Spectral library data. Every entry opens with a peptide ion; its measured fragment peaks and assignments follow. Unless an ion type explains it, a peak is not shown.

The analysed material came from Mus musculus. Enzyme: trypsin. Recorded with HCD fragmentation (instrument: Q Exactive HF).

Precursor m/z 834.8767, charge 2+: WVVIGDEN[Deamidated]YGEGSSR
136.076 : 2480 "imm(Y)"
143.118 : 588 "internal-IG-CO"
159.091 : 2966 "imm(W)"
171.113 : 652 "internal-IG"
175.119 : 1782 "y(1)"
185.165 : 2351 "internal-VI-CO"
187.071 : 557 "internal-GE"
213.160 : 1411 "internal-VI"
258.160 : 9907 "a(2)"
286.155 : 10000 "b(2)"
385.223 : 2878 "b(3)"
406.205 : 1855 "y(4)"
592.267 : 1471 "y(6)"
755.330 : 6104 "y(7)"
870.357 : 1644 "y(8)"
999.402 : 1555 "y(9)"
1171.441 : 2720 "y(11)"
1284.534 : 2068 "y(12)"
1383.603 : 1316 "y(13)"
Conf.: 99%